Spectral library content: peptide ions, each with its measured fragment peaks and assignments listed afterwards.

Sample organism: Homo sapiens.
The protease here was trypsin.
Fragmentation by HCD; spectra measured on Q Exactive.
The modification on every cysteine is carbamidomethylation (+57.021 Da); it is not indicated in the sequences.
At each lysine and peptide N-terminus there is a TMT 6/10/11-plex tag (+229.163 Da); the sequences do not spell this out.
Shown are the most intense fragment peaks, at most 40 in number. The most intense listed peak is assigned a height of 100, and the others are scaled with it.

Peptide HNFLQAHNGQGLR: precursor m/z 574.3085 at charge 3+
120.081 28 imm. F
136.076 73
175.119 53 y1+
230.170 100 whole tag
241.139 36 b2++
248.180 29
252.109 13 internal-HN
300.675 60
307.197 17
314.674 59 b3++
367.229 37 b1+
376.276 57
447.313 30
457.298 26
481.272 60 b2+
499.782 17
500.303 31
526.291 54
526.540 41
530.303 34 y5+
542.286 12
579.826 18
585.319 15
593.823 32
600.344 12 a3+
613.384 37
628.342 66 b3+
644.349 78 y6+
663.852 42
696.853 14
713.430 15 a4+
731.386 34
741.425 36 b4+
781.411 30 y7+
852.444 45 y8+
869.483 38 b5+
940.522 13 b6+
954.535 10
980.501 15 y9+
993.590 13
Estimated confidence: almost certain, 99%